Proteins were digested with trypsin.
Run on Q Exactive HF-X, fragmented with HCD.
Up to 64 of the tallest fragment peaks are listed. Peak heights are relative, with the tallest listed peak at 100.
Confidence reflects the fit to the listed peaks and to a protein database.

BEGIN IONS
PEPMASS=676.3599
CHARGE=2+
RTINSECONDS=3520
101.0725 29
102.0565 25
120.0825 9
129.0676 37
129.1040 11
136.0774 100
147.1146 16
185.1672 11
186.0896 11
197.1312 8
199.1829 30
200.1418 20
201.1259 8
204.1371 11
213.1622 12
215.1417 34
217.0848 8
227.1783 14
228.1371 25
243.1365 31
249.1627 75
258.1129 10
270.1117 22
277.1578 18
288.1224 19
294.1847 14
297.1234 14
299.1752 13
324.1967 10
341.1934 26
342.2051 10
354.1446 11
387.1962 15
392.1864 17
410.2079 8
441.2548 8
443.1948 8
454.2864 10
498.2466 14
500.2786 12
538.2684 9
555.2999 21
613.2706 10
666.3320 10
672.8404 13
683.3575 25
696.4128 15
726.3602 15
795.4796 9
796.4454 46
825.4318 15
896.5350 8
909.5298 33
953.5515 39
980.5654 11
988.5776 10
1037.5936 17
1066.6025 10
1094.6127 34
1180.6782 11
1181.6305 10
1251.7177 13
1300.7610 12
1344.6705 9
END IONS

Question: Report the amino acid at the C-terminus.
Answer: K, lysine.

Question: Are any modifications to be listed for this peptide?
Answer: No modifications to list.

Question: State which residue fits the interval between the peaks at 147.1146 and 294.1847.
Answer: Subtraction gives 147.0701, which matches the residue mass of phenylalanine (F) (147.0684).

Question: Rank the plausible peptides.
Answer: GAEGGALLQNFFK (0.99)

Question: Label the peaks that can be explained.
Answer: 147.1146 = y1, 294.1847 = y2, 441.2548 = y3, 555.2999 = y4, 683.3575 = y5, 796.4454 = y6, 909.5298 = y7, 980.5654 = y8, 1037.5936 = y9, 1094.6127 = y10, 129.0676 = b2, 258.1129 = b3, 443.1948 = b6, 129.1040 = y1-H2O, 277.1578 = y2-NH3, 666.3320 = y5-NH3, 297.1234 = b4-H2O, 354.1446 = b5-H2O, 538.2684 = b7-H2O, 101.0725 = a2, 186.0896 = int GGA, 299.1752 = int GGAL, 102.0565 = Imm-E, 120.0825 = Imm-F
Probably co-isolated: ELVLNIYDLQVIDHEGR (3+), giving 243.1365 = b2, 342.2051 = b3, 498.2466 = y4, 726.3602 = y6, 825.4318 = y7, 1344.6705 = y11